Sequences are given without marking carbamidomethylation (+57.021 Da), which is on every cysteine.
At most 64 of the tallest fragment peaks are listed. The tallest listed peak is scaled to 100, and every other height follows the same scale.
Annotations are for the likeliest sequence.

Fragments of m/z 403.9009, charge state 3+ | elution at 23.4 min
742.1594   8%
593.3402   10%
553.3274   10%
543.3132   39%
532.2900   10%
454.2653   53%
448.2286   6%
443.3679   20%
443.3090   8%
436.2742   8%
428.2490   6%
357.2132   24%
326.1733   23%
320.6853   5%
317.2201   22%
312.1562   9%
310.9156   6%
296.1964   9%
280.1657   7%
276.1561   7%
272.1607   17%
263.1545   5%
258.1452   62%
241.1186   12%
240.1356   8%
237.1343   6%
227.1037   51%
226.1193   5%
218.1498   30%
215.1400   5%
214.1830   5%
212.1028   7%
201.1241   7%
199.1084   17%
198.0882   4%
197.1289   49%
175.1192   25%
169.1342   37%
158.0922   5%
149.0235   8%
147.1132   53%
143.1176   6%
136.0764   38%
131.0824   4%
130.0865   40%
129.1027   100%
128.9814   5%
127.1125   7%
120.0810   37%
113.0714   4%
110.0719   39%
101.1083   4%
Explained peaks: y1 at 147.1132, y2 at 218.1498, y3 at 317.2201, y5 at 543.3132, y5^2+ at 272.1607, y8^2+ at 428.2490, b2 at 258.1452, b4 at 454.2653, b5 at 553.3274, b10^2+ at 532.2900, y1-H2O at 129.1027, y1-NH3 at 130.0865, y2-NH3 at 201.1241, y5-H2O^2+ at 263.1545, b2-H2O at 240.1356, b2-NH3 at 241.1186, a1 at 101.1083, int. PVV at 296.1964, int. EPV at 326.1733
Proposed sequence: KEPVVNPEVAK, confident, 99%
Chemical formula: C54H92N14O17
Monoisotopic mass: 1208.6765 Da
Backbone bonds with an ion: 8 of 10
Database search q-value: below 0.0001
Protein: Tetratricopeptide repeat protein (FUT82_13950, A0A0B7GUY7)
Position in protein: 218-228
Precursor neutral mass: 1208.681 Da
Order taken from the database: K1-E2, P7-E8

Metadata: Sample details: material: cell pellet. Enzyme: trypsin. Spectra from Q Exactive.